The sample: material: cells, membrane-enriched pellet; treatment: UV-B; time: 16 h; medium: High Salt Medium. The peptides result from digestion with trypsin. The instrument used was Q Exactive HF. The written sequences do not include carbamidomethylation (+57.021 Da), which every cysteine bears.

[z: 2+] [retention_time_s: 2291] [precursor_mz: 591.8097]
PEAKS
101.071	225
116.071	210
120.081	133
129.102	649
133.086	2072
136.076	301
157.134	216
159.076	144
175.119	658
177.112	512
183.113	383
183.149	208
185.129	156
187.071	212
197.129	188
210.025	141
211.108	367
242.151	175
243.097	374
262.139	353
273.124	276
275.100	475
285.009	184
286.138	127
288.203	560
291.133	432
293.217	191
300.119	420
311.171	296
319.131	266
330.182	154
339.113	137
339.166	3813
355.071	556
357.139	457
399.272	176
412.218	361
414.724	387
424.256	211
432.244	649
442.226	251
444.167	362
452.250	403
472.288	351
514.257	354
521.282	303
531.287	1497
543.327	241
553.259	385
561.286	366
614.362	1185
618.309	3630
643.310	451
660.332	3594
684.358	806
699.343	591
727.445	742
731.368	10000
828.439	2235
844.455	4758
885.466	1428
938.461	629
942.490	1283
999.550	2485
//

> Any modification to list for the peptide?
Yes. Modification entry: cyclisation to pyroglutamate on the N-terminus.

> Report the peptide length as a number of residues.
The peptide has 10 residues.

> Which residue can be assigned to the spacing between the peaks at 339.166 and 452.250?
Observed difference: 113.084. Matching residue: leucine or isoleucine (L/I). Residue mass: 113.084.

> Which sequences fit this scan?
1) (pyro)-QVQLAENEIR 0.99

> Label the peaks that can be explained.
- y6, 731.37
- y7, 844.46
- b3, 339.17
- y5, 660.33
- y4, 531.29
- y1, 175.12
- y2, 288.20
- y5-NH3, 643.31
- b4, 452.25
- a2, 183.11
- b2, 211.11
- y4-NH3, 514.26
- a3, 311.17
- int(QLAE), 442.23
- imm. Q, 101.07
- int(LA-CO), 157.13
- a4, 424.26
- int(QL), 242.15
- int(LA), 185.13